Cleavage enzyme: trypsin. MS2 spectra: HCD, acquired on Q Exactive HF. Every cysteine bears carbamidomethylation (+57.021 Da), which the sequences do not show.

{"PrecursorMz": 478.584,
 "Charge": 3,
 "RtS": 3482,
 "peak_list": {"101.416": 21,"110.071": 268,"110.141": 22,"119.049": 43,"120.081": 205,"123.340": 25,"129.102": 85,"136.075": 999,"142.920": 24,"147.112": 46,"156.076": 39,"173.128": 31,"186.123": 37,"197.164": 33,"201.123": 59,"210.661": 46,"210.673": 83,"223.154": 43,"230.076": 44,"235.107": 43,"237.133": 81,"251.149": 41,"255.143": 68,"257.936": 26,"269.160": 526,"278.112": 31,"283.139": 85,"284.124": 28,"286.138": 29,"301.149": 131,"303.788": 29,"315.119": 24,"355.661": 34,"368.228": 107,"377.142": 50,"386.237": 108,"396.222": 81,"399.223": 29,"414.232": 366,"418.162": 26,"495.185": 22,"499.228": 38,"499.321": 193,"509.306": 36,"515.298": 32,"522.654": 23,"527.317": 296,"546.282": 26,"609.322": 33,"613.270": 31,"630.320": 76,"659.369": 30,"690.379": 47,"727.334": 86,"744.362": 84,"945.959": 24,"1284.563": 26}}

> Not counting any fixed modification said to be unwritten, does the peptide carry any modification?
No.

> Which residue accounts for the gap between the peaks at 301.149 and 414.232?
The match is leucine or isoleucine (L/I): gap 113.083, residue mass 113.084.

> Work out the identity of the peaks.
110.07 -> Imm-H, 120.08 -> Imm-F, 136.08 -> Imm-Y, 186.12 -> b2, 230.08 -> internal ND, 237.13 -> internal VH, 251.15 -> y2-H2O, 269.16 -> y2, 278.11 -> internal YN, 283.14 -> b3-H2O, 284.12 -> b3-NH3, 286.14 -> internal GDI, 301.15 -> b3, 368.23 -> y3, 377.14 -> internal NDF, 386.24 -> a4, 396.22 -> b4-H2O, 399.22 -> internal GDIL, 414.23 -> b4, 499.23 -> internal DFVH, 499.32 -> a5, 509.31 -> b5-H2O, 515.30 -> y4, 527.32 -> b5, 630.32 -> y5, 690.38 -> b6, 727.33 -> y6-NH3, 744.36 -> y6

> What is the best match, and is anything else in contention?
1) KGDILYNDFVHL: 0.99

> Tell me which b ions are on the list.
b2, b3, b4, b5 and b6.

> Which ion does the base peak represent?
It is Imm-Y at m/z 136.075: the immonium ion of tyrosine.

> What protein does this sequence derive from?
Myosin regulatory light polypeptide 9-like (LOC116288977, A0A6P8H882, Actinia tenebrosa), residues 153 to 164.

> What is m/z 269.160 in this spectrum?
m/z 269.160 is assigned as y2, that is, the last 2 residues (HL), charge 1+.